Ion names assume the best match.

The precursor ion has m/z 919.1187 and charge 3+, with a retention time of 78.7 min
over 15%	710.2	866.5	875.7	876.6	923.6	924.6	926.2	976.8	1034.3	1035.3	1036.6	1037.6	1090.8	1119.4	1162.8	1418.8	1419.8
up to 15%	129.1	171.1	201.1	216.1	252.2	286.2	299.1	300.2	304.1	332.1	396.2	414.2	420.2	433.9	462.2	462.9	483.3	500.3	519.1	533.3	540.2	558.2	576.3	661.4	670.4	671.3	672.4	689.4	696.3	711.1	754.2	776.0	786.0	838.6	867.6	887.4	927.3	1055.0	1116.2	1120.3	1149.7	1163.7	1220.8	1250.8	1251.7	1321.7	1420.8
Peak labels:
mz,ion
420.2,y4
533.3,y5 +L
670.4,y6 +H
866.5,y8 +PV
433.9,y8(2+)
923.6,y9 +G
462.2,y9(2+)
1036.6,y10 +L
1149.7,y11 +I
1250.8,y12 +T
1321.7,y13 +A
1418.8,y14 +P
710.2,y14(2+)
875.7,y17(2+) +PCM
926.2,y18(2+) +T
976.8,y19(2+) +T
1034.3,y20(2+) +D
1090.8,y21(2+) +I
1119.4,y22(2+) +G
1162.8,y23(2+) +S
129.1,b2 +GA
216.1,b3 +S
576.3,b7
689.4,b8 +I
299.1,b4-H2O
414.2,b5-H2O
558.2,b7-H2O
671.3,b8-H2O
887.4,b10-H2O
672.4,b8-H2O+i
867.6,y8+i
924.6,y9+i
1037.6,y10+i
1251.7,y12+i
1419.8,y14+i
Assignment: GASTDSGIDTTPCMPATILGPVHLTGSR
Confidence: confident
Calculated monoisotopic mass: 2754.3317 Da | Matched intensity: 73% | Cleavages seen: 19 of 27 | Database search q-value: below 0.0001 | Organism: Mus musculus

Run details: The origin of the sample is Mus musculus. Experimental condition: strain: TX1072 female embryonic stem cell line or derived clone; material: embryonic stem cell nuclear extract; extract: anti-FLAG immunoprecipitation, on-bead digest. The protease here was trypsin. The peptide ions were fragmented by HCD; the mass spectrometer was Orbitrap Fusion. Fragments were measured at unit resolution, so match them within 0.5 m/z.